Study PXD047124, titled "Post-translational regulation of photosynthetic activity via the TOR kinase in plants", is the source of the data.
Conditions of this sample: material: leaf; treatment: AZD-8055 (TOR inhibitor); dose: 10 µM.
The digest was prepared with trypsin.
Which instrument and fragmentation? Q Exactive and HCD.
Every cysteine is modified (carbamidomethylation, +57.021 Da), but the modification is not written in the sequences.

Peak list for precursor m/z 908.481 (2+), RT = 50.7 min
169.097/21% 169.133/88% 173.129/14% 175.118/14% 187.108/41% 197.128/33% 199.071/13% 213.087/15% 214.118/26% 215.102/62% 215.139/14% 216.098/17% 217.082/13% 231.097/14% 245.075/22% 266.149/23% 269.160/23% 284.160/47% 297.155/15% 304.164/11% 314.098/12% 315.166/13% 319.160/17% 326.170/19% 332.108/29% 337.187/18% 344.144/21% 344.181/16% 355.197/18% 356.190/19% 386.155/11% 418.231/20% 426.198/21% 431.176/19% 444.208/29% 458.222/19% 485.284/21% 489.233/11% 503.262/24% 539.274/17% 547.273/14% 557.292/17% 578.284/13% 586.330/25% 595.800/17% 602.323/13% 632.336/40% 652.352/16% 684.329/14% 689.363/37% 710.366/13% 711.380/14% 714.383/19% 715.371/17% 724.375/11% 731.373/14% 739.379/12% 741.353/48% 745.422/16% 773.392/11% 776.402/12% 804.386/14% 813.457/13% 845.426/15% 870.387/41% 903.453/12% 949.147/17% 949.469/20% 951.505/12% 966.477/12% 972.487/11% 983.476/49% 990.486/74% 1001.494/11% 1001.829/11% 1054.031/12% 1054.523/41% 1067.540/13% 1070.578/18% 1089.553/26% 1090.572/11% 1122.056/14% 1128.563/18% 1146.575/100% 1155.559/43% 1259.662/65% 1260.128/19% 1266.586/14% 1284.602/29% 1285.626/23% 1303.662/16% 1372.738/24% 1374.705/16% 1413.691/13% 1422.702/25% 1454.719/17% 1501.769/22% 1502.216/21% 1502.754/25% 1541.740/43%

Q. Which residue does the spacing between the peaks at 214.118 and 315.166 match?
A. Here the gap is 101.048, a match for threonine (T) with its residue mass of 101.048.

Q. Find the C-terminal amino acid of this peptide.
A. Leucine or isoleucine, symbol L/I.

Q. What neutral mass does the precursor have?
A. M = (m/z − 1.00728) × 2 = 1814.947 Da.

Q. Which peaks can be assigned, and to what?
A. y2 (269.160), y3 (356.190), y4 (503.262), y5 (602.323), y6 (689.363), y7 (804.386), y8 (903.453), y9 (990.486), y10 (1089.553), y11 (1146.575), y12 (1259.662), y13 (1372.738), y14 (1501.769), b2 (214.118), b3 (315.166), b4 (444.208), b5 (557.292), y9-H2O (972.487), y11-H2O (1128.563), b3-H2O (297.155), b4-H2O (426.198), b5-H2O (539.274), b7-NH3 (710.366), int. TEI-H2O (326.170), int. TEI (344.181), int. NTEI (458.222)

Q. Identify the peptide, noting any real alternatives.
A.
1. VNTEILGVSVDSVFSHL | confident, 99%

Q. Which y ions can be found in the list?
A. y2, y3, y4, y5, y6, y7, y8, y9, y10, y11, y12, y13 and y14.

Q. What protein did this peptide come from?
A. thioredoxin-dependent peroxiredoxin (LOC104245700, A0A1U7YLE7, Nicotiana sylvestris), residues 138 to 154; number of other genes with the same peptide: 2.